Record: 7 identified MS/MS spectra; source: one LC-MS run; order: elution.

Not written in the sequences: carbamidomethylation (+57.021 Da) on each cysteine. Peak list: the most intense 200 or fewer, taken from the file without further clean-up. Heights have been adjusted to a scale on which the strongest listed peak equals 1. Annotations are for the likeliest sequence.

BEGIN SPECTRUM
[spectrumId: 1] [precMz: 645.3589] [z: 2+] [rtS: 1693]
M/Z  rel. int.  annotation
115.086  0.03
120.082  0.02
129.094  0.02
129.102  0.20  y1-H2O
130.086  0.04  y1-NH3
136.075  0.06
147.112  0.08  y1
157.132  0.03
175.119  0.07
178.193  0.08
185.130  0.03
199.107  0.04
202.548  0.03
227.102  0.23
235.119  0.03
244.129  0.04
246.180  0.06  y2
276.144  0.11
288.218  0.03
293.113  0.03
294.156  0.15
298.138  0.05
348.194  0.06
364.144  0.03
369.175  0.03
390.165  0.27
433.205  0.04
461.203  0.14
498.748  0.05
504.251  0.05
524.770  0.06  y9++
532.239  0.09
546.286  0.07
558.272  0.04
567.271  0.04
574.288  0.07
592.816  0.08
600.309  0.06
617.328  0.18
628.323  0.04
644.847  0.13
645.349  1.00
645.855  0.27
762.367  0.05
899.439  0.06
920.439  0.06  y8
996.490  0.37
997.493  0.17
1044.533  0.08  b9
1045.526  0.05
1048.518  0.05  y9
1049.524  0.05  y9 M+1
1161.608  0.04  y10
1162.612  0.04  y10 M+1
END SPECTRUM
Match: KLKEEMEGVVK [90%]
PTMs: none

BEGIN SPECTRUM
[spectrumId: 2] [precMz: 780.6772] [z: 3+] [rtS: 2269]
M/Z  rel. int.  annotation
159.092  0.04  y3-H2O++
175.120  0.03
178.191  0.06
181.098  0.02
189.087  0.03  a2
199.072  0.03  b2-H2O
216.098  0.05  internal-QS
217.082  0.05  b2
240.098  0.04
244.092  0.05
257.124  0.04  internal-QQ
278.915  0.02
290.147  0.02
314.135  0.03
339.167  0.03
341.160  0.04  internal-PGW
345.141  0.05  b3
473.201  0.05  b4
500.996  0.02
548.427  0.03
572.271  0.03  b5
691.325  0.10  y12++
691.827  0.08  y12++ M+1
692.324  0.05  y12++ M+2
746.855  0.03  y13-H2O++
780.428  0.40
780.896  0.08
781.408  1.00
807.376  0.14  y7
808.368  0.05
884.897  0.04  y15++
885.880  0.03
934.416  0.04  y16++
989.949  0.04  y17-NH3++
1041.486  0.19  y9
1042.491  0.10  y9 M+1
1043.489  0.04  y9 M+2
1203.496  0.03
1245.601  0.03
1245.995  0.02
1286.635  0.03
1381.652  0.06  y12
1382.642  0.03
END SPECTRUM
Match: SEQQVEEEPGWPHPQSCSTK [90%]
PTMs: only the fixed ones

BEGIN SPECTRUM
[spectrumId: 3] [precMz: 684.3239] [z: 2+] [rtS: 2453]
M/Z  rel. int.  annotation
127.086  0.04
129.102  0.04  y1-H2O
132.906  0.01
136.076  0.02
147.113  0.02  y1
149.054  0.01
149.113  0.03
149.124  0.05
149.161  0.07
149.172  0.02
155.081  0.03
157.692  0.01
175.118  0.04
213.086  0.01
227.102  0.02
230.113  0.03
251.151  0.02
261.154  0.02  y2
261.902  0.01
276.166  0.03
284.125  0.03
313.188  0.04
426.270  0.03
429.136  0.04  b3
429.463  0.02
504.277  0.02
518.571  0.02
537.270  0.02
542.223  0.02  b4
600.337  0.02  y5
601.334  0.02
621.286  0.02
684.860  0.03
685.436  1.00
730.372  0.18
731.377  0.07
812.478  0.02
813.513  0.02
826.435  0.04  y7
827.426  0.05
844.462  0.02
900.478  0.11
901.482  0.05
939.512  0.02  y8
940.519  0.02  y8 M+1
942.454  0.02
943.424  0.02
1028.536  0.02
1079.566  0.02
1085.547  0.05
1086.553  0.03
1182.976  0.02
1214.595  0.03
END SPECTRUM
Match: MCHLPEPELNK [90%]
PTMs: only the fixed ones

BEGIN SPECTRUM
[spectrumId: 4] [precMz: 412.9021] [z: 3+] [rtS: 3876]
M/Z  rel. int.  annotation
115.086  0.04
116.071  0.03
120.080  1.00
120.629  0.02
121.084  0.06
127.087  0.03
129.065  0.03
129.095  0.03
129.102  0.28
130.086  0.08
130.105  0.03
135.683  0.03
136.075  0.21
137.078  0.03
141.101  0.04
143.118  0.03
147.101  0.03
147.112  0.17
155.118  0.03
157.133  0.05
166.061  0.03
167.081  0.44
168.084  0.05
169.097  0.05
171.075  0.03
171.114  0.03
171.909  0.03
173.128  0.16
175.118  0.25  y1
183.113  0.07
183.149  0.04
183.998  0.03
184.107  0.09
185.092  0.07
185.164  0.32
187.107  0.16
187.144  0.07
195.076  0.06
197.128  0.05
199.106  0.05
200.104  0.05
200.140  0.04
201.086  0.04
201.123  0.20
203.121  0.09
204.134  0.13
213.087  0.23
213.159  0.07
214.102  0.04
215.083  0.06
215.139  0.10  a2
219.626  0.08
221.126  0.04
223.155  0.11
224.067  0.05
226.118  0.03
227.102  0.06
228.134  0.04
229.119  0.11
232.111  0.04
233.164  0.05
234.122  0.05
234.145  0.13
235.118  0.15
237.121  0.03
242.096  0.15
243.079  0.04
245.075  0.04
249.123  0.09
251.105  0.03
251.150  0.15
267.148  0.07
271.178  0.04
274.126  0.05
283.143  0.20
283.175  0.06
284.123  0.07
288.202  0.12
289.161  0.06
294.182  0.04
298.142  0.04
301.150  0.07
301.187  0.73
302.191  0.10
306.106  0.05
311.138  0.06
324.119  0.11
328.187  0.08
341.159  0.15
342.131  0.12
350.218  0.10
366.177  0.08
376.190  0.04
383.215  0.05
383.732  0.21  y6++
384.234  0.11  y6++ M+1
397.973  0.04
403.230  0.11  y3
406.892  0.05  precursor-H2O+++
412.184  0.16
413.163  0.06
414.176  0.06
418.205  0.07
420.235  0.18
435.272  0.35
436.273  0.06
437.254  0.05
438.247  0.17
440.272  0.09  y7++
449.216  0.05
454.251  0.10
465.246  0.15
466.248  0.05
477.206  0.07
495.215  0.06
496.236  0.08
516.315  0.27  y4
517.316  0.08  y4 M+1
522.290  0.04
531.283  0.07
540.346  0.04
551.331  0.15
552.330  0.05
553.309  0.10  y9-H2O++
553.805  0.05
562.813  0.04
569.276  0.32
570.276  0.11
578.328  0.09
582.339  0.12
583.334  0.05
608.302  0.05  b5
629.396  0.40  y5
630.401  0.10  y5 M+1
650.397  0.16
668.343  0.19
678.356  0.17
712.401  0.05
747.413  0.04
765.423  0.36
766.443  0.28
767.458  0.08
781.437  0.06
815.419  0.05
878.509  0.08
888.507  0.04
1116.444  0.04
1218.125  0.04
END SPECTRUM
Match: IEDIHLLVER [90%]
PTMs: none
Another precursor seems to contribute: QMVIDVLHPGK/3 at m/z 412.90, with y1 147.11, y2 204.13, y3 301.19, y4 438.25, y5 551.33, y6 650.40, y7 765.42, y8 878.51

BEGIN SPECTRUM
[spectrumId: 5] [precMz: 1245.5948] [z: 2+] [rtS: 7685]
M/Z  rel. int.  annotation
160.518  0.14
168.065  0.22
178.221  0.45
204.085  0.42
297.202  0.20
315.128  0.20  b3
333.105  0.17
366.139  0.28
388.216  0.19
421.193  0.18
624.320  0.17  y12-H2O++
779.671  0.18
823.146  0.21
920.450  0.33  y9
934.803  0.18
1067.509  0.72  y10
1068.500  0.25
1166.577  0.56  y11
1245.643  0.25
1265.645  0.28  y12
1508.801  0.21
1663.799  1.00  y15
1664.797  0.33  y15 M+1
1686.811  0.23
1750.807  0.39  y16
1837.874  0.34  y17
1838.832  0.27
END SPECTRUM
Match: GEQQPISSPWDVVFGTSGSEVQR [90%]
PTMs: none

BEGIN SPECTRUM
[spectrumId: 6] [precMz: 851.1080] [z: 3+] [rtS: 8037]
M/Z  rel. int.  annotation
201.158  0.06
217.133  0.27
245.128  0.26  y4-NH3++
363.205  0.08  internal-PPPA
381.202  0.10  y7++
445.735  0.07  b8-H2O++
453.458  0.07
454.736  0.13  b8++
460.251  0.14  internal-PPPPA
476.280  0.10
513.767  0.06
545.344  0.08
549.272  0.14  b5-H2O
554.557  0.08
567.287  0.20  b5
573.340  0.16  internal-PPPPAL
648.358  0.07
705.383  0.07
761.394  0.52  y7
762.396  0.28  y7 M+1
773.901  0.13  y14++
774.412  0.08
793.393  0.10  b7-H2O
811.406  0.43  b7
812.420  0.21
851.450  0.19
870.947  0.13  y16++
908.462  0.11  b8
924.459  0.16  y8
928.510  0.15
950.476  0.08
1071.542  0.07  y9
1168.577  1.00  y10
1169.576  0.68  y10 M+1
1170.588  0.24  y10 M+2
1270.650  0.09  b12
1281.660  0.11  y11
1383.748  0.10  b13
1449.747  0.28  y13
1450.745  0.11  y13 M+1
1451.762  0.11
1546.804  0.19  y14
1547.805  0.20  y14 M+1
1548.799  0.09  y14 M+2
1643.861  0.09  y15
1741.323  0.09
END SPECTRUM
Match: QSHTLPFPPPPALPFYPASAYPR [90%]
PTMs: none

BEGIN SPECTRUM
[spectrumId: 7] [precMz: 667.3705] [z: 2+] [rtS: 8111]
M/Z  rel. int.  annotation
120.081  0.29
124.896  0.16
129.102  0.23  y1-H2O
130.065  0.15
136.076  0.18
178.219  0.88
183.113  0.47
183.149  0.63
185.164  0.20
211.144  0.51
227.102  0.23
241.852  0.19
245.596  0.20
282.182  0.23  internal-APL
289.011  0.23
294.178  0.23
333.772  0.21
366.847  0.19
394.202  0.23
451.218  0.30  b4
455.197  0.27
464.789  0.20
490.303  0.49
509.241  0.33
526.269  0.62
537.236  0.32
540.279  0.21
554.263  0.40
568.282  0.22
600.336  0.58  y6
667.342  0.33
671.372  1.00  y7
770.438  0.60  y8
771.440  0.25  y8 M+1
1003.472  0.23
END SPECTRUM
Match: (-17.03)-QLEPLVAPLADGK [90%]
PTMs: cyclisation to pyroglutamate on the N-terminus

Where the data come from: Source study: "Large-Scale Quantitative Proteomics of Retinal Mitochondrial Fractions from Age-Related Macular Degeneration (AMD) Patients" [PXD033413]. Taxon: Homo sapiens. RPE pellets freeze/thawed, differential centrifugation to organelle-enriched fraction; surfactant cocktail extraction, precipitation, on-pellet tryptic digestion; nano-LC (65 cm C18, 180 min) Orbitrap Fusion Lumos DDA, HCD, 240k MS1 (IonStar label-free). Protein cleavage by trypsin. Data acquired on Orbitrap Fusion Lumos.